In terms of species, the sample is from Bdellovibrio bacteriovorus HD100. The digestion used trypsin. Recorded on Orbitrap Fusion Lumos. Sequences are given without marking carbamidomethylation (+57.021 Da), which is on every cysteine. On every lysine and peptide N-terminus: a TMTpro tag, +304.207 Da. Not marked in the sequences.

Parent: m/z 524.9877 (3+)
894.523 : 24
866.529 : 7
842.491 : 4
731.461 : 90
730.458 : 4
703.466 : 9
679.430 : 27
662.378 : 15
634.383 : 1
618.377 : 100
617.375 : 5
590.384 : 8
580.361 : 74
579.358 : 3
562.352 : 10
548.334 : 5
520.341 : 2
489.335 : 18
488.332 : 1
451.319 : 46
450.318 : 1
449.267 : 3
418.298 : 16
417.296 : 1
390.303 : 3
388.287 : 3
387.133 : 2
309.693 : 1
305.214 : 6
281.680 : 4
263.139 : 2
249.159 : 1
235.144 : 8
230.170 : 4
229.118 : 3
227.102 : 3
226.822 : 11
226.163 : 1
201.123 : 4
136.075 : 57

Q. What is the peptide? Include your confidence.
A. LAELYVEK
ID confidence: 99%

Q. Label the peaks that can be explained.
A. 136.075 Y immonium; 201.123 int VE-CO; 226.163 y1²⁺; 229.118 int VE; 235.144 int YV-CO; 263.139 int YV; 281.680 y2-H2O²⁺; 305.214 tag ion; 390.303 a1; 418.298 b1; 451.319 y1; 489.335 b2; 562.352 y2-H2O; 580.361 y2; 590.384 a3; 618.377 b3; 679.430 y3; 703.466 a4; 731.461 b4; 842.491 y4; 866.529 a5; 894.523 b5